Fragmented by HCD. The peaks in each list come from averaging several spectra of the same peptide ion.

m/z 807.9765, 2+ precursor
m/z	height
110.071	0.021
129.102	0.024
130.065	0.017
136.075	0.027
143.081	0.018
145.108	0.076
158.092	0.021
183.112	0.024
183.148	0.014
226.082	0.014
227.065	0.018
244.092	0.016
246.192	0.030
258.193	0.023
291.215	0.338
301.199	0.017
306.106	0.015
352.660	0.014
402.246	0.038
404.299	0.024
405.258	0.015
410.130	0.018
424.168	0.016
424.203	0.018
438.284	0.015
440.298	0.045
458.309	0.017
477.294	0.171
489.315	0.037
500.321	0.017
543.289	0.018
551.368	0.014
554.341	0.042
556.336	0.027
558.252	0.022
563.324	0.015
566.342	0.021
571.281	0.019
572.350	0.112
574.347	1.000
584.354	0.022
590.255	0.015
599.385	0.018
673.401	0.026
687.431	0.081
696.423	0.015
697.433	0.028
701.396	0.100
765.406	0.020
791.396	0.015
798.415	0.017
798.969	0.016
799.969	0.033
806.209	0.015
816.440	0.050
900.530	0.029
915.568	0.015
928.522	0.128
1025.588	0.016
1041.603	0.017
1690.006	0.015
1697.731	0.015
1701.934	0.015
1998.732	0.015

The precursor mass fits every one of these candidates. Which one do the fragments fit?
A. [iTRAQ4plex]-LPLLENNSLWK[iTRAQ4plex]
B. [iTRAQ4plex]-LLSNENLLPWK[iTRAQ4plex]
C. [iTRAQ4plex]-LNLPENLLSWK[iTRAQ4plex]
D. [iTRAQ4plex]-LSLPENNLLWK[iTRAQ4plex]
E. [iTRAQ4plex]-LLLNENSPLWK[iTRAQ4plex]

B = [iTRAQ4plex]-LLSNENLLPWK[iTRAQ4plex]. The counts of b and y ions that match are 4 for A, 10 for B, 3 for C, 5 for D and 6 for E.

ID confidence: firm, 99%
Assignments:
574.347,y3
291.215,y1
477.294,y2
928.522,b7
572.350,b4
701.396,b5
687.431,y4
145.108,tag ion
440.298,b3-H2O
554.341,b4-H2O
900.530,a7
556.336,y3-H2O
673.401,a5
258.193,b1
1041.603,b8
458.309,b3
798.415,b6-NH3
1025.588,y7-H2O
798.969,prec-H2O 2+
244.092,NE internal
226.082,NE-H2O internal